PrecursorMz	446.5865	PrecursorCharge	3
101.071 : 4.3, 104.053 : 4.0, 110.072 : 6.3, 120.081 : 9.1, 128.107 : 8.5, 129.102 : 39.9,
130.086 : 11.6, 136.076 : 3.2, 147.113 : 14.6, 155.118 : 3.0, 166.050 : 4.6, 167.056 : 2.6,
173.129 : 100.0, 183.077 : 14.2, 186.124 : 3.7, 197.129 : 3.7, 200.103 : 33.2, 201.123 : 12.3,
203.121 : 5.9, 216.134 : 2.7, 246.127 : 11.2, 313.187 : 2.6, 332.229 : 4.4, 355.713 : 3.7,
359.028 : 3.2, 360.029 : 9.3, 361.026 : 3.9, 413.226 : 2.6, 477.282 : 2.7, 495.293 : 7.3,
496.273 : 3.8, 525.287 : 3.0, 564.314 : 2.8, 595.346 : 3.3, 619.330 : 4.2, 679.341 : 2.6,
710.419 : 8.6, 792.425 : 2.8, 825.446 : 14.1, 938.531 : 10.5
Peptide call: SIAQLN[+0.9840]SKYGKK [0.99]
Error: +1.9 ppm
Intensity explained: 73%
Cleavages seen: 7 of 11
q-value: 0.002
Taxon: Mus musculus
Order not fixed by the main ion series: S1-I2, A3-Q4, S7-K8, G10-K11
Fragment ions:
| m/z | ion |
|---|---|
| 101.071 | imm Q |
| 129.102 | y1-H2O |
| 130.086 | y1-NH3 |
| 136.076 | imm Y |
| 147.113 | y1 |
| 173.129 | a2 |
| 186.124 | int. GK |
| 200.103 | int. AQ |
| 201.123 | b2 |
| 216.134 | int. SK |
| 313.187 | int. IAQ |
| 332.229 | y3 |
| 355.713 | y6++ |
| 413.226 | y7++ |
| 477.282 | y4-H2O |
| 495.293 | y4 |
| 496.273 | b5-NH3 |
| 525.287 | y9-NH3++ |
| 710.419 | y6 |
| 825.446 | y7 |
| 938.531 | y8 |

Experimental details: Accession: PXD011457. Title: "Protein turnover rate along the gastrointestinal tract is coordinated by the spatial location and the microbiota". Sample source (organism): Mus musculus. The digesting enzyme was trypsin. The peptide ions were fragmented by HCD.